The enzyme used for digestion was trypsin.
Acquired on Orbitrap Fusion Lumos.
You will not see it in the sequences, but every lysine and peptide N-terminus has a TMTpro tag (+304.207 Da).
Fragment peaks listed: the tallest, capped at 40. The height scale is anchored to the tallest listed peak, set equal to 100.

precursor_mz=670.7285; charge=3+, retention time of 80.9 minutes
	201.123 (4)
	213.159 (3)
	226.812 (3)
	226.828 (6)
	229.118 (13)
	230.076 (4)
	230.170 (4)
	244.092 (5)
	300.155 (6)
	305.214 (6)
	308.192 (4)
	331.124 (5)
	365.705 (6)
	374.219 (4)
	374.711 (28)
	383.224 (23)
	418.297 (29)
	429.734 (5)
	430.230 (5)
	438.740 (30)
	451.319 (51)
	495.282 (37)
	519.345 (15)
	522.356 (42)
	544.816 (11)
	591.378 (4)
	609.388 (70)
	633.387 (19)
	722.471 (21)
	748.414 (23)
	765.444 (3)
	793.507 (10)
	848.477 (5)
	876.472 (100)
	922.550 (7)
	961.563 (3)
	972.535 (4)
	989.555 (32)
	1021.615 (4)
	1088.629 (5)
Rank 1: LTNDQIVEALSAK
Probability correct: 99%
Formula: C76[13C]14H154N18[15N]4O28
Monoisotopic mass: 2009.1654 Da
Precursor mass error: -0.9 ppm
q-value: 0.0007
From protein: Large ribosomal subunit protein bL12 (rplL, Q6MJ06)
Cleavage: one end was not made by the enzyme
Residues whose order the peaks leave open: none
Fragment annotation:
	201.123 (4) <internal LS>
	213.159 (3) <internal IV>
	226.812 (3) <none>
	226.828 (6) <none>
	229.118 (13) <internal VE>
	230.076 (4) <internal ND>
	230.170 (4) <none>
	244.092 (5) <internal DQ>
	300.155 (6) <internal VEA>
	305.214 (6) <tag ion>
	308.192 (4) <none>
	331.124 (5) <internal TND>
	365.705 (6) <none>
	374.219 (4) <none>
	374.711 (28) <none>
	383.224 (23) <none>
	418.297 (29) <b1+>
	429.734 (5) <none>
	430.230 (5) <none>
	438.740 (30) <none>
	451.319 (51) <y1+>
	495.282 (37) <none>
	519.345 (15) <b2+>
	522.356 (42) <y2+>
	544.816 (11) <none>
	591.378 (4) <y3-H2O+>
	609.388 (70) <y3+>
	633.387 (19) <b3+>
	722.471 (21) <y4+>
	748.414 (23) <b4+>
	765.444 (3) <none>
	793.507 (10) <y5+>
	848.477 (5) <a5+>
	876.472 (100) <b5+>
	922.550 (7) <y6+>
	961.563 (3) <a6+>
	972.535 (4) <b6-NH3+>
	989.555 (32) <b6+>
	1021.615 (4) <y7+>
	1088.629 (5) <b7+>